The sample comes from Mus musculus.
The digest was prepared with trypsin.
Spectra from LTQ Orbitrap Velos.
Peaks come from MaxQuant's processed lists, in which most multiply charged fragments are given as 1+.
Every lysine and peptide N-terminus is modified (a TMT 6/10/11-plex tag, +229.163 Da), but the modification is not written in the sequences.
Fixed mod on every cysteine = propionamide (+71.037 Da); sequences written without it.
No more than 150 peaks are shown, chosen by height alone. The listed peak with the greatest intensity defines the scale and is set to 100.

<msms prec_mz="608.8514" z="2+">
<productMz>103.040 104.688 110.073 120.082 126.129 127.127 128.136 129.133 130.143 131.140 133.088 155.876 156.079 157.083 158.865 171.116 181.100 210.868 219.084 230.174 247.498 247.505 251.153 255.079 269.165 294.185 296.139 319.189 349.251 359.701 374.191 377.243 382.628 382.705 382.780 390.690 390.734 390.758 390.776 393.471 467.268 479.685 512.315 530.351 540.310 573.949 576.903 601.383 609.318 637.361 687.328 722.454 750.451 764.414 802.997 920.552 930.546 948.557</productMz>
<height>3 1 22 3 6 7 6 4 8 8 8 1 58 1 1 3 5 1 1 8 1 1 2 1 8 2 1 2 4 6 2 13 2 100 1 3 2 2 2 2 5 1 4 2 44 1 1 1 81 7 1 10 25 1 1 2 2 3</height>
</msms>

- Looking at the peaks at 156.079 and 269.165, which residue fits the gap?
  They sit 113.086 apart, and that matches leucine or isoleucine (L/I) (residue mass 113.084).

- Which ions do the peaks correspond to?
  {"110.07": "Imm-H", "120.08": "Imm-F", "126.13": "reporter", "127.13": "reporter", "128.14": "reporter", "129.13": "reporter", "130.14": "reporter", "131.14": "reporter", "156.08": "y1", "157.08": "y1 13C", "230.17": "tag ion", "251.15": "y2-H2O", "269.17": "y2", "349.25": "a1", "377.24": "b1", "467.27": "y4", "512.32": "a2", "540.31": "b2", "637.36": "b3", "722.45": "a4", "750.45": "b4", "920.55": "a6", "930.55": "b6-H2O", "948.56": "b6"}

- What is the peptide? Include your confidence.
  FYPIPTLH
Confidence: firm

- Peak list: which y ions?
  y1, y2 and y4.

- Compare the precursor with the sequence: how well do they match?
  Calculated m/z: 608.8500; error: +2.3 ppm.

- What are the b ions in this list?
  b1, b2, b3, b4 and b6.

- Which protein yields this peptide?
  STE20-like serine/threonine-protein kinase (Slk, O54988), residues 1222 to 1229.